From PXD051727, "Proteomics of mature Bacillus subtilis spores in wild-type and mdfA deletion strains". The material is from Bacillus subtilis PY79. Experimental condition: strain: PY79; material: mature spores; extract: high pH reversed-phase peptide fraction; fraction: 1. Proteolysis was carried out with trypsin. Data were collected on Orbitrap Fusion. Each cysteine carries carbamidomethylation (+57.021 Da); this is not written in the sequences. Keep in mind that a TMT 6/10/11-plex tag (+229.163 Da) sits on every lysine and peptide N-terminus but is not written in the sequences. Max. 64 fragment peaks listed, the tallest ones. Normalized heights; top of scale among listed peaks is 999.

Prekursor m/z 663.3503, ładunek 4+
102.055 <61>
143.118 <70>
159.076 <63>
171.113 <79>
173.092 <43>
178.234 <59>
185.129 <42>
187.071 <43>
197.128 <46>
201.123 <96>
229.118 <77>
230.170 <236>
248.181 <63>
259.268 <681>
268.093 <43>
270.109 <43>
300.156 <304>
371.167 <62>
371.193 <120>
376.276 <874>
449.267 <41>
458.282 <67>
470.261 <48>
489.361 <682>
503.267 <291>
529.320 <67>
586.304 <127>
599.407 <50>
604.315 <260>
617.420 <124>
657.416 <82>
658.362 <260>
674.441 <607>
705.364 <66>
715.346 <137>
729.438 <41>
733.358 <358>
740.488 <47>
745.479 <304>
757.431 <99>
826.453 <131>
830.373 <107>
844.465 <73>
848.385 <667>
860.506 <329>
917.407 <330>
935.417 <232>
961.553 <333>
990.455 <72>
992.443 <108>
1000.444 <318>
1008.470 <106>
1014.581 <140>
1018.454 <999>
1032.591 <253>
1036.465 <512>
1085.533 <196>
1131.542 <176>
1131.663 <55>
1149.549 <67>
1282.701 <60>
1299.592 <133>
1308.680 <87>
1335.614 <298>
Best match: SGETEDSTIADIAVATN[Deamidated]AGQIK
Match confidence: 0.99
Molecular formula: C106[13C]8H190N26[15N]2O43
Share of listed intensity explained: 78%
Bond coverage: 17 of 21
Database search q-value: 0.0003
Protein: Enolase (eno, P37869)
Protein positions: 369-390
Order not shown by the fragments: S1-E3, A10-D11, I12-A13
Peak annotations:
102.06 immonium E
143.12 int. AV-CO
159.08 int. GE-CO
171.11 int. AV
173.09 int. AT
185.13 int. IA
187.07 int. GE
201.12 int. DI-CO
229.12 int. DI
230.17 intact tag
300.16 int. IAD
371.19 int. ADIA
376.28 y1
489.36 y2
503.27 b3
586.30 b4-H2O
599.41 y3-H2O
604.32 b4
617.42 y3
657.42 y4-NH3
674.44 y4
705.36 a5
715.35 b5-H2O
733.36 b5
745.48 y5
830.37 b6-H2O
848.39 b6
860.51 y6
917.41 b7-H2O
935.42 b7
961.55 y7
1008.47 a8
1014.58 y8-H2O
1018.45 b8-H2O
1032.59 y8
1036.47 b8
1131.54 b9-H2O
1131.66 y9
1149.55 b9
1335.61 b11